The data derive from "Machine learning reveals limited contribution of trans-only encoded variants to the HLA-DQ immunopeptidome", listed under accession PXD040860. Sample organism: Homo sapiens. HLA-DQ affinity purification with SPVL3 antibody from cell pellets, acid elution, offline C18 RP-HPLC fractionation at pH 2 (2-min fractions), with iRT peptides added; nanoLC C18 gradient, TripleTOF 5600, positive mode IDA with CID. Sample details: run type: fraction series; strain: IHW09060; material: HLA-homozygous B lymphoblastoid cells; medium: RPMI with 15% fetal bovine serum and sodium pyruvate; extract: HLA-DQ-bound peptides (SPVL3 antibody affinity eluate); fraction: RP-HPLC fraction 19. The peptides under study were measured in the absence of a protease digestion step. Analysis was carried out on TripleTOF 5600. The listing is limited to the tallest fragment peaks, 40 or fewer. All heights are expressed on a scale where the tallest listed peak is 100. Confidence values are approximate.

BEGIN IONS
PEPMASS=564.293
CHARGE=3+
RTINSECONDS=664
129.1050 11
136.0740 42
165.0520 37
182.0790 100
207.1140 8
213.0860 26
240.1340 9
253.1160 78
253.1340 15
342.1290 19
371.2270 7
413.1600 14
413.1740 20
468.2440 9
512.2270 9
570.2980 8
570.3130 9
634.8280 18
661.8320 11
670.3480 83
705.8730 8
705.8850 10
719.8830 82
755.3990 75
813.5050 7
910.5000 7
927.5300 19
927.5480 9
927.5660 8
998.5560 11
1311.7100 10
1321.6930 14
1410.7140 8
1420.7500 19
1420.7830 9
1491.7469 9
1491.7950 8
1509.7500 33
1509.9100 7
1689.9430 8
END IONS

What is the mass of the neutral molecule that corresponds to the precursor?
With 1.00728 as the proton mass, (m/z − 1.00728) × 3 = 1689.857 Da.

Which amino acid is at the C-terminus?
Tyrosine, written Y.

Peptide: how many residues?
A total of 15 residues.

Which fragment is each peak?
182.08 is y1, 253.12 is y2, 371.23 is b3, 813.51 is b7, 927.53 is b8, 570.31 is b10^2, 634.83 is b11^2, 670.35 is b12^2, 719.88 is b13^2, 1509.75 is b14, 755.40 is b14^2, 240.13 is b2-H2O, 468.24 is b4-NH3, 910.50 is b8-NH3, 1321.69 is b12-H2O, 661.83 is b12-NH3^2, 1420.75 is b13-H2O, 1491.80 is b14-H2O, 213.09 is internal PD, 342.13 is internal PDE, 413.16 is internal PDEA, 136.07 is immonium Y

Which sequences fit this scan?
KELNKSINPDEAVAY
P(correct): 0.99

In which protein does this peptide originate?
Heat shock-related 70 kDa protein 2 (HSPA2, P54652), residues 360 to 374; number of other genes with the same peptide: 2.